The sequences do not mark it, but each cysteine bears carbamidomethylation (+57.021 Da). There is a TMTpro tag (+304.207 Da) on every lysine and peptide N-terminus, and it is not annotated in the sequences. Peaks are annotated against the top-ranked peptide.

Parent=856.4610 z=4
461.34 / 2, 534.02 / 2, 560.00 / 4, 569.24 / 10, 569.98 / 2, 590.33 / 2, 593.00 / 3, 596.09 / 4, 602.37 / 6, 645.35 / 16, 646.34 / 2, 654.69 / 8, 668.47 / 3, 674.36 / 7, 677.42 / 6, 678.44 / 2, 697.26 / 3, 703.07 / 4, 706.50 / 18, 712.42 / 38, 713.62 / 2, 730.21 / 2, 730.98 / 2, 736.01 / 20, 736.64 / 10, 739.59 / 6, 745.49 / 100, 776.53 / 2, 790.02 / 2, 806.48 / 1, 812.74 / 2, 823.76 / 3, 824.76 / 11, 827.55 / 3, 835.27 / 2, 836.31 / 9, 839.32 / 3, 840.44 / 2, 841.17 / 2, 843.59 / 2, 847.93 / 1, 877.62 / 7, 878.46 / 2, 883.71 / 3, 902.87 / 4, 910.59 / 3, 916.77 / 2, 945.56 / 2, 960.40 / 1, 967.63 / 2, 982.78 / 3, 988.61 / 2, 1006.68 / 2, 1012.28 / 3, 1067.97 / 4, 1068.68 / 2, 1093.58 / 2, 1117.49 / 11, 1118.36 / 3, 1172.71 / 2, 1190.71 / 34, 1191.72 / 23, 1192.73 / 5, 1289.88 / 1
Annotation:
677.42: y6
877.62: y8 +TV
1006.68: y9 +E
1190.71: y11 +PS
596.09: y11++
654.69: b9++
736.01: b10++ +Y
902.87: b13++ +PHV
1067.97: b16++ +ESN
712.42: b16+++
1117.49: b17++ +V
745.49: b17+++
645.35: b14+++ or y12++
706.50: y19+++ or b16-H2O+++
678.44: y6 M+1
878.46: y8 M+1
1191.72: y11 M+1
ID: RPALPVQLQYPHVESNVPSETVSEASQR - 0.99
Elemental formula: C143[13C]7H241N41[15N]2O48
Theoretical neutral mass: 3421.7915 Da
Share of listed intensity explained: 66%
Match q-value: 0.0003
Protein match: Centriolar and ciliogenesis-associated protein HYLS1 (HYLS1, Q96M11)
Protein's organism: Homo sapiens
Neutral mass: 3421.815 Da
Order taken from the database: R1-Q9, P11-V13, E14-N16, P18-S19, T21-V22, S23-R28

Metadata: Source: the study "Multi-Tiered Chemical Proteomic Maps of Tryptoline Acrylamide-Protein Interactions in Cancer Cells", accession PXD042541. The specimen is from Homo sapiens. Enzyme: trypsin. Fragmentation | CID. Fragment masses are of low resolution, good to about 0.5 m/z.